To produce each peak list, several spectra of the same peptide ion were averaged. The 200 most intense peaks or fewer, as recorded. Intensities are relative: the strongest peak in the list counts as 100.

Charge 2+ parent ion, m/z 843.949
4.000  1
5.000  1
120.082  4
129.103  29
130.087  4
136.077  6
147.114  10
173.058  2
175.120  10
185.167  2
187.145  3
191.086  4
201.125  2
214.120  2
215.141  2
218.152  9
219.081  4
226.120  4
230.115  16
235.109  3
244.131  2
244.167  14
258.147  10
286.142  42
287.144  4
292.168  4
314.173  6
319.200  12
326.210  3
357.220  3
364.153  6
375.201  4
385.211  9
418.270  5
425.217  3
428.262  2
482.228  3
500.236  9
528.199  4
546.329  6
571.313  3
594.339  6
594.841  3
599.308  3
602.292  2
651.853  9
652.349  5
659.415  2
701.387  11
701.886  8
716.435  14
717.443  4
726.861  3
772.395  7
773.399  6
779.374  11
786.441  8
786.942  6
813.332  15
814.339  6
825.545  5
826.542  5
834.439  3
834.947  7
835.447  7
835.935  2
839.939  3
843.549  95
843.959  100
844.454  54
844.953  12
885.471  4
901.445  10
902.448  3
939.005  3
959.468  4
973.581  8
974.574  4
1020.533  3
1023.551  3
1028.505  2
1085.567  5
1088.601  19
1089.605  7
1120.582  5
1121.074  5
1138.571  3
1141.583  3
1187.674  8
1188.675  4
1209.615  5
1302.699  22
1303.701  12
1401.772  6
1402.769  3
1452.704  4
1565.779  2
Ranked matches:
#1 DGLVDVDEKGIQVTAK (firm, 99%)
Molecular formula: C72H123N19O27
Calculated mass: 1685.8836 Da
Share of listed intensity explained: 62%
Cleavages seen: 14 of 15
Matched peaks:
ion	m/z
y1-18	129.103
y1-17	130.087
y1	147.114
b2	173.058
y2-17	201.125
y2	218.152
a3	258.147
b3	286.142
b3 13C	287.144
internal VDV	314.173
y3	319.200
a4	357.220
b4	385.211
y4	418.270
b5-18	482.228
b5	500.236
y5	546.329
a6	571.313
y11^2	594.339
y11^2 13C	594.841
b6	599.308
y12^2	651.853
y12^2 13C	652.349
y6	659.415
y13^2	701.387
y13^2 13C	701.886
y7	716.435
y7 13C	717.443
y15^2	786.441
y15^2 13C	786.942
parent-18^2	834.947
parent-18^2 13C	835.447
parent-18^2 13C2	835.935
parent^2	843.959
parent^2 13C	844.454
parent^2 13C2	844.953
y9	973.581
y9 13C	974.574
b10	1028.505
y10	1088.601
y10 13C	1089.605
b11	1141.583
y11	1187.674
y11 13C	1188.675
y12	1302.699
y12 13C	1303.701
y13	1401.772
y13 13C	1402.769

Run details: The sample derives from Escherichia coli. Peptide fragmentation: HCD.